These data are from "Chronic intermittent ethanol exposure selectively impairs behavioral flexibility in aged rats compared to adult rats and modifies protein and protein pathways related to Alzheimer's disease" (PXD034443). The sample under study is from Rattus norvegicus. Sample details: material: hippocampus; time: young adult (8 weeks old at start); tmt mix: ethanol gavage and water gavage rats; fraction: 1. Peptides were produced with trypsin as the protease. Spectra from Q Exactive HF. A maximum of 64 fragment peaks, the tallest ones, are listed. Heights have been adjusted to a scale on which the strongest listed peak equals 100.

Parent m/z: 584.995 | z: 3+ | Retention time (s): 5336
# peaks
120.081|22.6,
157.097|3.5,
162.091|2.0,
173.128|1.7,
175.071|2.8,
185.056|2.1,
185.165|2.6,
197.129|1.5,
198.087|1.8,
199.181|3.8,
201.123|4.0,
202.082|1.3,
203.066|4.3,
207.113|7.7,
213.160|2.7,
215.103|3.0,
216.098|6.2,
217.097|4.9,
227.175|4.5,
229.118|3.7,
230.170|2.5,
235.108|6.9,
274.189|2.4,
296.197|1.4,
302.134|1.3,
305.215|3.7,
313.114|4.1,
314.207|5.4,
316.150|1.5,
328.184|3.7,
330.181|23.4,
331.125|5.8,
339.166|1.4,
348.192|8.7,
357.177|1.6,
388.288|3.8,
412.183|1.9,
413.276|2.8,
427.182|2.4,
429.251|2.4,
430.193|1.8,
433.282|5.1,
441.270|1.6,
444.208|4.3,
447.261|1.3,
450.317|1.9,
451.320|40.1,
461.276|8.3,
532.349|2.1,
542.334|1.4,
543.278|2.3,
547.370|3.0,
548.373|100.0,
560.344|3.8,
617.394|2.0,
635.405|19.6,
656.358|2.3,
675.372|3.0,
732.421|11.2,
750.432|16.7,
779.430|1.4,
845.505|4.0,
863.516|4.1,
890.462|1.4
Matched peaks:
451.320  y1 +K(+304.21)
548.373  y2 +P
635.405  y3 +S
750.432  y4 +D
863.516  y5 +L
235.108  b2 +FS
348.192  b3 +L
461.276  b4 +L
560.344  b5 +V
675.372  b6 +D
890.462  b8 +SQ
617.394  y3-H2O
732.421  y4-H2O
845.505  y5-H2O
217.097  b2-H2O
330.181  b3-H2O
542.334  b5-H2O
207.113  a2
433.282  a4
532.349  a5
173.128  internal SL-CO
175.071  internal DS-CO
185.056  internal DS-H2O
185.165  internal LV-CO
198.087  internal SQ-H2O
199.181  internal LL-CO
201.123  internal SL
203.066  internal DS
213.160  internal LV
215.103  internal VD
216.098  internal SQ
227.175  internal LL
229.118  internal LD
296.197  internal SLL-H2O
302.134  internal VDS
313.114  internal DSQ-H2O
314.207  internal SLL
316.150  internal LDS
328.184  internal LVD
331.125  internal DSQ
357.177  internal QLD
413.276  internal SLLV
430.193  internal VDSQ
441.270  internal LLVD
444.208  internal DSQL
120.081  imm F
305.215  cleaved tag
Peptide call: FSLLVDSQLDSPK(+304.21)
Assignment confidence: 0.99
Explained intensity: 91%
Backbone bonds with an ion: 10 of 12
Taxon: Rattus norvegicus
Order taken from the database: F1-S2, S7-Q8